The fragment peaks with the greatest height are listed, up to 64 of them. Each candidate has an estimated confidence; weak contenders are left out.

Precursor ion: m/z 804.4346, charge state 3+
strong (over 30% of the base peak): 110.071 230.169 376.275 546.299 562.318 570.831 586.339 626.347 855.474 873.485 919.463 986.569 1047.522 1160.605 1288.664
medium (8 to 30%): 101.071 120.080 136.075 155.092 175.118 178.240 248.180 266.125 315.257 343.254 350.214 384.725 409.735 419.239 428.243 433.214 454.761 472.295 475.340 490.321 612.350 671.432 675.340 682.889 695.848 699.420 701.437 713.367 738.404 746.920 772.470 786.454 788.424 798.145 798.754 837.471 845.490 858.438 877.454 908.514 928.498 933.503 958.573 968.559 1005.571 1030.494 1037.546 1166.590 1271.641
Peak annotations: y1 +R 175.118, y4 +GSN 433.214, y5 +L 546.299, y6 +E 675.340, y7 +L 788.424, y8 +M 919.463, y9 +Q 1047.522, y10 +L 1160.605, y11 +Q 1288.664, y12^2+ +H 713.367, b1 +[TMT6plex]-I 343.254, b2 +E 472.295, b3 +N 586.339, b4 +I 699.420, b5 +S 786.454, b6 +S 873.485, b7 +L 986.569, b8^2+ +H 562.318, b9^2+ +Q 626.347, b10^2+ +L 682.889, b11^2+ +Q 746.920, b14^2+ +MLE 933.503, y9-NH3 1030.494, y11-NH3 1271.641, b6-H2O 855.474, b7-H2O 968.559, b11-NH3^2+ 738.404, a1 315.257, a4 671.432, a6 845.490, a7 958.573, prec-NH3^3+ 798.754, int HQ 266.125, Imm-Q 101.071, Imm-H 110.071, tag ion 230.169
Candidate peptides:
- [TMT6plex]-IENISSLHQLQMLELGSNR | 99%
Modifications: a TMT 6/10/11-plex tag on the N-terminus
Elemental formula: C100[13C]4H176N29[15N]O33S
Calculated mass: 2410.2841 Da
Precursor mass error: -0.9 ppm
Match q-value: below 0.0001
Measured neutral mass: 2410.282 Da
Order taken from the database: G16-N18

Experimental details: The origin of the sample is Felis catus. Experimental condition: material: kidney cortex. Digestion was done with trypsin. The instrument was Orbitrap Fusion Lumos.